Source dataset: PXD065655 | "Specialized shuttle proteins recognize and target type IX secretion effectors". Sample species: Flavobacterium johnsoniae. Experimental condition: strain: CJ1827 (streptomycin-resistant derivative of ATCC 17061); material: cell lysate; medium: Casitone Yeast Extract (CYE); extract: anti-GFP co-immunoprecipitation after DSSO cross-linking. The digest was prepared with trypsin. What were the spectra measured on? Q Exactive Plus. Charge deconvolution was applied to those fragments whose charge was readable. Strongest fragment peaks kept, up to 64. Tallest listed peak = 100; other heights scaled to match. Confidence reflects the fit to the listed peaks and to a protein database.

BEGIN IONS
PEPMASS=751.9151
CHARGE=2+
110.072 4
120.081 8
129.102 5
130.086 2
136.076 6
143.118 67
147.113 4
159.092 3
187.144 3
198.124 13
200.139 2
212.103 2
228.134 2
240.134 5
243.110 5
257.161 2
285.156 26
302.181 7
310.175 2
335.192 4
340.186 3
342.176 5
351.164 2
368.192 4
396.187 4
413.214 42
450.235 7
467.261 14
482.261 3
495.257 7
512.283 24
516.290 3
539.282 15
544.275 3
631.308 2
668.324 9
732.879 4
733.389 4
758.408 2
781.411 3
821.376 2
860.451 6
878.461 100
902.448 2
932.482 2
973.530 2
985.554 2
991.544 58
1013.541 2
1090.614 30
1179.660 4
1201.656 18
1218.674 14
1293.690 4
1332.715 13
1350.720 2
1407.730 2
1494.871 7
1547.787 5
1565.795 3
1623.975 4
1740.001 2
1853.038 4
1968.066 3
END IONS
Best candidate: [Carbamidomethyl]-INQVLPLEGFSTK 0.80; else something else 0.20
Precursor neutral mass: 1501.816 Da
Annotated peaks: F immonium = 120.081, y1-H2O = 129.102, y1-NH3 = 130.086, a1 = 143.118, y1 = 147.113, internal-QV-CO = 200.139, internal-QV = 228.134, internal-NQ = 243.110, a2 = 257.161, b2 = 285.156, y3 = 335.192, internal-PLE = 340.186, internal-NQV = 342.176, b3-NH3 = 396.187, b3 = 413.214, y4 = 482.261, b4-NH3 = 495.257, b4 = 512.283, y5 = 539.282, internal-PLEGF = 544.275, internal-PLEGFS = 631.308, y6 = 668.324, y7 = 781.411, y8-H2O = 860.451, y8 = 878.461, y9-H2O = 973.530, y9 = 991.544, y10 = 1090.614, y11-NH3 = 1201.656, y11 = 1218.674, y12 = 1332.715